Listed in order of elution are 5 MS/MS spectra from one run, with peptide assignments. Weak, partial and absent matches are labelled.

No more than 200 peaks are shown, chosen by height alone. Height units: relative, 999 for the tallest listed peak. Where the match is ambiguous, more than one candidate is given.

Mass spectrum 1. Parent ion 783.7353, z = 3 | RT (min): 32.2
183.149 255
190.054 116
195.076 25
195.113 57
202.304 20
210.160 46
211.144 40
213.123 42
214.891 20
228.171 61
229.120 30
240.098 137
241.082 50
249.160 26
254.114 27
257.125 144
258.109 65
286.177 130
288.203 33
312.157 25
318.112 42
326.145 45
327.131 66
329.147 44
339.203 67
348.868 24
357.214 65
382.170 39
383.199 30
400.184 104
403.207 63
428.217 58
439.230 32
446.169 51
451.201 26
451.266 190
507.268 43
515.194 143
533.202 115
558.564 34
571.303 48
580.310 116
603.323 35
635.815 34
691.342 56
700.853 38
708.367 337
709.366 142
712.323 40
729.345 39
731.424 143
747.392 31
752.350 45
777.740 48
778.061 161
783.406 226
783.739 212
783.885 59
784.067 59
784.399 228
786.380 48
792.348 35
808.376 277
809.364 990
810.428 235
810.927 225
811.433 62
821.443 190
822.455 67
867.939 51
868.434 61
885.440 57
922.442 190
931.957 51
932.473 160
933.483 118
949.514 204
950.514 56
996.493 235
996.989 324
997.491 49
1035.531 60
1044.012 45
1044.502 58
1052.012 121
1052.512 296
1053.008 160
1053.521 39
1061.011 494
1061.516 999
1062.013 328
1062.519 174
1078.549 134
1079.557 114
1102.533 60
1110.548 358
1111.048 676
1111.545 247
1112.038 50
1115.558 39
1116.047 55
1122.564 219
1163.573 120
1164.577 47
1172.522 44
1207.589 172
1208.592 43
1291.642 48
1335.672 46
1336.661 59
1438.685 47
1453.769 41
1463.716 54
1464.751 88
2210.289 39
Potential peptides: no peptide assigned
Measured neutral mass: 2348.184 Da

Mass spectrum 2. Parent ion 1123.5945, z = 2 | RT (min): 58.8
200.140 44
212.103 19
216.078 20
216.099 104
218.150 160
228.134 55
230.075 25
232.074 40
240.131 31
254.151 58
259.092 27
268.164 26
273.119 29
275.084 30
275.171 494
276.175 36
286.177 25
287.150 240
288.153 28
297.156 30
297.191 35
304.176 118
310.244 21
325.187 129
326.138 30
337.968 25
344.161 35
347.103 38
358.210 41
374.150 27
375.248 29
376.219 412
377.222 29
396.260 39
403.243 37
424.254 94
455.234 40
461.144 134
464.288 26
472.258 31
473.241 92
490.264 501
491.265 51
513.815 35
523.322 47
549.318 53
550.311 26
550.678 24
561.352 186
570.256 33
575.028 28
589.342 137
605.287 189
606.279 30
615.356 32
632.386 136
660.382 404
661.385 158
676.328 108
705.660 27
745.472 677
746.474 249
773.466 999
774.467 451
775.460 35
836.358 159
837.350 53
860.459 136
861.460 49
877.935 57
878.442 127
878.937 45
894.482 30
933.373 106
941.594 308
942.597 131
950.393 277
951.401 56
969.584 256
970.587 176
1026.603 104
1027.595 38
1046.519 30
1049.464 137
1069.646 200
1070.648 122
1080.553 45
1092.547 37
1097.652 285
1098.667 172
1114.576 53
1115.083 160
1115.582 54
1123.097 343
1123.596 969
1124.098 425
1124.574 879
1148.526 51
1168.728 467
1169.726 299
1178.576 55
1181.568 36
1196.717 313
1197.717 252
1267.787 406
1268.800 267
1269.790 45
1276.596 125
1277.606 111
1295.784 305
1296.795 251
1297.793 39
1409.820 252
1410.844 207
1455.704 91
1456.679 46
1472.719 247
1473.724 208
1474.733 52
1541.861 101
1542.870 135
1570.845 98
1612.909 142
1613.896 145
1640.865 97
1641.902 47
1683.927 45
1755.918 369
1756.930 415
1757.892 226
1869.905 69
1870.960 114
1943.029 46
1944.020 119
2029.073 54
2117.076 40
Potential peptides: {"FRVSVALPVGAVVNC[+57.0215]ADNTGAK selected as M+1": 0.90}
Calculated mass: 2244.1685 Da
Measured neutral mass: 2245.174 Da (M+1 peak)
Ions assigned:
| m/z | ion |
|---|---|
| 218.150 | y2+ |
| 275.171 | y3+ |
| 376.219 | y4+ |
| 490.264 | y5+ |
| 605.287 | y6+ |
| 676.328 | y7+ |
| 836.358 | y8+ |
| 950.393 | y9+ |
| 1049.464 | y10+ |
| 1148.526 | y11+ |
| 1276.596 | y13+ |
| 1472.719 | y15+ |
| 878.442 | y18++ |
| 304.176 | b2+ |
| 403.243 | b3+ |
| 589.342 | b5+ |
| 660.382 | b6+ |
| 773.466 | b7+ |
| 969.584 | b9+ |
| 1026.603 | b10+ |
| 1097.652 | b11+ |
| 549.318 | b11++ |
| 1196.717 | b12+ |
| 1295.784 | b13+ |
| 1409.820 | b14+ |
| 1640.865 | b16+ |
| 1755.918 | b17+ |
| 200.140 | y2-H2O+ |
| 358.210 | y4-H2O+ |
| 473.241 | y5-NH3+ |
| 933.373 | y9-NH3+ |
| 1455.704 | y15-NH3+ |
| 287.150 | b2-NH3+ |
| 472.258 | b4-H2O+ |
| 375.248 | a3+ |
| 561.352 | a5+ |
| 632.386 | a6+ |
| 745.472 | a7+ |
| 941.594 | a9+ |
| 1069.646 | a11+ |
| 1267.787 | a13+ |
| 1114.576 | p-NH3++ |
| 1123.097 | p++ |
| 216.099 | internal NT |
| 228.134 | internal VGA |
| 230.075 | internal DN |
| 232.074 | internal C[+57.0215]A |
| 254.151 | internal PVG |
| 268.164 | internal VSV-H2O |
| 273.119 | internal NTG |
| 286.177 | internal VSV |
| 325.187 | internal PVGA |
| 347.103 | internal C[+57.0215]AD |
| 374.150 | internal VNC[+57.0215] |
| 424.254 | internal PVGAV |
| 461.144 | internal NC[+57.0215]AD |
| 523.322 | internal PVGAVV |
| 276.175 | y3+ isotope |
| 288.153 | b2-NH3+ isotope |
| 377.222 | y4+ isotope |
| 491.265 | y5+ isotope |
| 661.385 | b6+ isotope |
| 746.474 | a7+ isotope |
| 774.467 | b7+ isotope |
| 878.937 | y18++ isotope |
| 942.597 | a9+ isotope |
| 951.401 | y9+ isotope |
| 970.587 | b9+ isotope |
| 1070.648 | a11+ isotope |
| 1115.083 | p-NH3++ isotope |
| 1115.582 | p-NH3++ 2nd isotope |
| 1123.596 | p++ isotope |
| 1124.098 | p++ 2nd isotope |
| 1197.717 | b12+ isotope |
| 1268.800 | a13+ isotope |
| 1277.606 | y13+ isotope |
| 1296.795 | b13+ isotope |
| 1297.793 | b13+ 2nd isotope |
| 1473.724 | y15+ isotope |
| 1474.733 | y15+ 2nd isotope |
| 1756.930 | b17+ isotope |

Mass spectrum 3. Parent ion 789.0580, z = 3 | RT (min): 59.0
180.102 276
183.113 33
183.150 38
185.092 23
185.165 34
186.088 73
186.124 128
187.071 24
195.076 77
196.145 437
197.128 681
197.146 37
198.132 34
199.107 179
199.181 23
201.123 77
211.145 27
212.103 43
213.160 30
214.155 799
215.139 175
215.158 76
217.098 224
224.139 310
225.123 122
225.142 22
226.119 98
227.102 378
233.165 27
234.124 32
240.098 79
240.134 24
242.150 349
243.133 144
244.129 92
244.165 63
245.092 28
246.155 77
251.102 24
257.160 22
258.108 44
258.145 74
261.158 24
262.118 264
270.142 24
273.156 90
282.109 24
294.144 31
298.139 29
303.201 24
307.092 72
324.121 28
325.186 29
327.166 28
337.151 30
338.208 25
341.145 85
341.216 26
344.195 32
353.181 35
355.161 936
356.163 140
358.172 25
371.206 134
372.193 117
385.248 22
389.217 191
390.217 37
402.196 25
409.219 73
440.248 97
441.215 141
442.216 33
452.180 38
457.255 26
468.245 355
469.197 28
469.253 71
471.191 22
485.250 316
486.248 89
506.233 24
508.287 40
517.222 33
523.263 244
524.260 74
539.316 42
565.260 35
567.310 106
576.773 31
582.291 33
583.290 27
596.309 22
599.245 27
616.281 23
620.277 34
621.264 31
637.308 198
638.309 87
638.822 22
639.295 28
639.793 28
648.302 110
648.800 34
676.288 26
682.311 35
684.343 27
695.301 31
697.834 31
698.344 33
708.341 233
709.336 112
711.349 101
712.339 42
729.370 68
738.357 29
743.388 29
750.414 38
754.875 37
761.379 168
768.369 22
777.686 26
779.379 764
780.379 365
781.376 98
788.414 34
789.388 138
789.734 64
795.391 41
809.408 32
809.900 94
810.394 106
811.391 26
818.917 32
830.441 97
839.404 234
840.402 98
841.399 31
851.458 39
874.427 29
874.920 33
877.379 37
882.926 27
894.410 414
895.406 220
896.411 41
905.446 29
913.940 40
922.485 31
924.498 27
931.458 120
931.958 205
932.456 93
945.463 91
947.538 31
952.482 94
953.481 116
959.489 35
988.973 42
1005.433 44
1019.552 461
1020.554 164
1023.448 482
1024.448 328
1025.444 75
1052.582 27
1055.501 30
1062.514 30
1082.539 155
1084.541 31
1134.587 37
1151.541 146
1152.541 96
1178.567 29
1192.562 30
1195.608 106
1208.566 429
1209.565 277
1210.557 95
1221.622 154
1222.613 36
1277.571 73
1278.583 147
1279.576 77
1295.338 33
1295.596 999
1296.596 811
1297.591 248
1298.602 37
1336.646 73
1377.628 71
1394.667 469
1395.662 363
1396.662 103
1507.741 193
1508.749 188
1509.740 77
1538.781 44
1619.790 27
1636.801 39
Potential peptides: unassigned
Measured neutral mass: 2364.152 Da
Some peaks fit a peptide that may have been co-isolated: QLFNPEQLVSGKEDAANNYAR [z=3] - b2+ 242.150, y2+ 246.155, b3+ 389.217, y3+ 409.219, y4+ 523.263, y5+ 637.308, y6+ 708.341, y7+ 779.379, y8+ 894.410, y9+ 1023.448, y10+ 1151.541, y11+ 1208.566, y12+ 1295.596, y13+ 1394.667, y14+ 1507.741

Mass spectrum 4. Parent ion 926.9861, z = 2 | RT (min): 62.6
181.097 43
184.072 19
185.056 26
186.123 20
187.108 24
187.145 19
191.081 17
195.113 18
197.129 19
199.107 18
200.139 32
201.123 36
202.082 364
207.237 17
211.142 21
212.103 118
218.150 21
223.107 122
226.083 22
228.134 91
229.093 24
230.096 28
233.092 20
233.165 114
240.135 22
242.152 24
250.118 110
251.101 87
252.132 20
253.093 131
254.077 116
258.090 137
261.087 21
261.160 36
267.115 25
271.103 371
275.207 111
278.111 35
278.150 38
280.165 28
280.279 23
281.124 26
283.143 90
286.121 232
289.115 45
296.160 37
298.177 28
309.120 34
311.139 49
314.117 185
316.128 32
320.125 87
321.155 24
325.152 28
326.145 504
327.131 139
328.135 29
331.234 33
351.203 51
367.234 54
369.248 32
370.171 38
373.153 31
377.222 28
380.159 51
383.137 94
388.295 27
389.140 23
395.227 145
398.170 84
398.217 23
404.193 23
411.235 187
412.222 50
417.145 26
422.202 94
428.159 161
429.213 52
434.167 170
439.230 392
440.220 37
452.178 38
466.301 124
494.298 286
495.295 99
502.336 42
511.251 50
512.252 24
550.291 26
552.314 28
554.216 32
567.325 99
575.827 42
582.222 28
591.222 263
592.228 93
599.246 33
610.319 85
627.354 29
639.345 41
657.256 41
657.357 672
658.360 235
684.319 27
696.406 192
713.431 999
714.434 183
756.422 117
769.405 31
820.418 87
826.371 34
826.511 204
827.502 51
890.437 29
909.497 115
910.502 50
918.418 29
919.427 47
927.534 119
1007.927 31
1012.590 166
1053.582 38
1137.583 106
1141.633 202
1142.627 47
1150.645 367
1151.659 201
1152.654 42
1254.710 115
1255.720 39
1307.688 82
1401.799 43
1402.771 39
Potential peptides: no confident match
Measured neutral mass: 1851.958 Da

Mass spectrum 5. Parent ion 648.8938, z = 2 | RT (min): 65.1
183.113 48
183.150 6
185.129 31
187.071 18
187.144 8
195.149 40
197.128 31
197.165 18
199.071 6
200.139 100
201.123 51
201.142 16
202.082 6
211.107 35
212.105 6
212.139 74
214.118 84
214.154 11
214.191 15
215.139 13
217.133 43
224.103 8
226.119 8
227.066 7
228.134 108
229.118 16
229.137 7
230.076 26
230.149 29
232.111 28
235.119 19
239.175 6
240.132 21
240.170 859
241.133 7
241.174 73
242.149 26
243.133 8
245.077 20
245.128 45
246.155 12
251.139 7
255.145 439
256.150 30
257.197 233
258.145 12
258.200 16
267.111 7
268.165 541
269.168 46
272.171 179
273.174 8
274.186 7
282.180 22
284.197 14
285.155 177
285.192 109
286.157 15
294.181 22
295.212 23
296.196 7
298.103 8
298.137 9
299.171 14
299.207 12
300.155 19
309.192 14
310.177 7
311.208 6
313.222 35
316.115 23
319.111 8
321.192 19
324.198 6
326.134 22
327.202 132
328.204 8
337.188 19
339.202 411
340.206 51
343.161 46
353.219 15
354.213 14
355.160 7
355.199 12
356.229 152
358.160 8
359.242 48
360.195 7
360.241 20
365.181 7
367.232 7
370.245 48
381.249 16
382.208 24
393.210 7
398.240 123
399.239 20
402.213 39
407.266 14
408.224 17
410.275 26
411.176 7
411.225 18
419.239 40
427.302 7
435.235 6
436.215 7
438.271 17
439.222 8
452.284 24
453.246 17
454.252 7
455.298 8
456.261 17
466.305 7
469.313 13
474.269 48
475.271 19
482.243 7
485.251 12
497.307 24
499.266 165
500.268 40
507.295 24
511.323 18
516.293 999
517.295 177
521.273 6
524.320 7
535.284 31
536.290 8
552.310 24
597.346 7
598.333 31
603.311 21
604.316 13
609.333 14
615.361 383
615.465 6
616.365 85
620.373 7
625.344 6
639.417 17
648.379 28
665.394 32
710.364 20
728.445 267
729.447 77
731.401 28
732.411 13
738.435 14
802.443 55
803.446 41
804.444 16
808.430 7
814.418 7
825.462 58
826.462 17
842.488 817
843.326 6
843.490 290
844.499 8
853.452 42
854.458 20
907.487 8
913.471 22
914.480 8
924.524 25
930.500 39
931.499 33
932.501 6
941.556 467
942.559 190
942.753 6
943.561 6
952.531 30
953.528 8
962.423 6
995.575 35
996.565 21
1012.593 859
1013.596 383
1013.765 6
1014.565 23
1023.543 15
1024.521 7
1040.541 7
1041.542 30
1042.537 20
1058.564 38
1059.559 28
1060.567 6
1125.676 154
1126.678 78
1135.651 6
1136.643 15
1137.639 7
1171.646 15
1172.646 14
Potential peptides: {"VERALLVVQNR": 0.25, "other": 0.75}
Measured neutral mass: 1295.773 Da
Ions assigned:
| m/z | ion |
|---|---|
| 516.293 | y4+ |
| 615.361 | y5+ |
| 728.445 | y6+ |
| 229.118 | b2+ |
| 456.261 | b4+ |
| 499.266 | y4-NH3+ |
| 598.333 | y5-NH3+ |
| 211.107 | b2-H2O+ |
| 201.123 | a2+ |
| 327.202 | internal VVQ |
| 328.204 | internal VVQ isotope |
| 500.268 | y4-NH3+ isotope |
| 517.295 | y4+ isotope |
| 616.365 | y5+ isotope |
| 729.447 | y6+ isotope |
Likely co-fragmented peptide: LNDLEDALQQAKEDLAR [z=3] - b2+ 228.134, y2+ 246.155, b3+ 343.161, y3+ 359.242, y4+ 474.269, y5+ 603.311, y7+ 802.443, y8+ 930.500, y9+ 1058.564, y10+ 1171.646

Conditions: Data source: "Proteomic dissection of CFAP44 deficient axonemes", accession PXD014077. The sample derives from Leishmania mexicana MHOM/GT/2001/U1103. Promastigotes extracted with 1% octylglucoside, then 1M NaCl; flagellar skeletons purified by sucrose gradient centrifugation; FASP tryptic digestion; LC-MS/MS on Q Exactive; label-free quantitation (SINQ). Conditions of this sample: strain: MHOM/GT/2001/U1103 Cas9 T7; material: flagellar skeletons (axonemes) of promastigotes; genotype: parental (Cas9 T7); extract: detergent- and salt-insoluble flagellar skeleton fraction. enzyme=trypsin. How were the spectra acquired? On Q Exactive, using HCD.